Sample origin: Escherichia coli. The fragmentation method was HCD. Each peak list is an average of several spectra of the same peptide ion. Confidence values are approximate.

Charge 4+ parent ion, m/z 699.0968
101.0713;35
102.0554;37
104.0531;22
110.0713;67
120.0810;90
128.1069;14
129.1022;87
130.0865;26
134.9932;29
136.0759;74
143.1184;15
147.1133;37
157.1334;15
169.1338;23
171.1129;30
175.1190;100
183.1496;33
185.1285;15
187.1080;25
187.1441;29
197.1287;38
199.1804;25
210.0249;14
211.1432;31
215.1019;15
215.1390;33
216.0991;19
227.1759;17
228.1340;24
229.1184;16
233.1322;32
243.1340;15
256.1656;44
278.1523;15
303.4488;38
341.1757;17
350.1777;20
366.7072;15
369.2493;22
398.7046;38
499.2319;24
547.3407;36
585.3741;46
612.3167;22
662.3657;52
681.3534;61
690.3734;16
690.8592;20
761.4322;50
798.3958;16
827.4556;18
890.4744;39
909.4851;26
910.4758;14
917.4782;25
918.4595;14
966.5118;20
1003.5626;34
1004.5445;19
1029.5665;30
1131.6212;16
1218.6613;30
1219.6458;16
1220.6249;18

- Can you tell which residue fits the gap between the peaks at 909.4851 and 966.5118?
  A difference of 57.0267 is observed; it matches glycine (G), residue mass 57.0215.

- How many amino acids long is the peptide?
  Its length is 24 residues.

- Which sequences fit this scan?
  {"M[Oxidation]ITHISPLGSM[Oxidation]DM[Oxidation]LSQLEVDMLKR": "confident"}

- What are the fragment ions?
  175.1190 [y1], 110.0713 [H immonium], 662.3657 [y5], 761.4322 [y6], 890.4744 [y7], 197.1287 [b2-CH4SO], 398.7046 [b7 2+], 102.0554 [E immonium], 547.3407 [y4], 101.0713 [Q immonium], 1003.5626 [y8], 233.1322 [a2], 1218.6613 [y10], 909.4851 [b8], 499.2319 [b4], 104.0531 [M immonium], 612.3167 [b5], 350.1777 [b6 2+], 966.5118 [b9], 341.1757 [b6-H2O 2+], 1131.6212 [y9], 1219.6458 [y10 iso1], 910.4758 [b8 iso1]

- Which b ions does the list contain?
  b4, b5, b6, b7, b8 and b9.

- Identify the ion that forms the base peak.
  The peak at m/z 175.1190 is y1: the last residue (R), charge 1+.

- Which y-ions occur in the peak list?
  y1, y4, y5, y6, y7, y8, y9 and y10.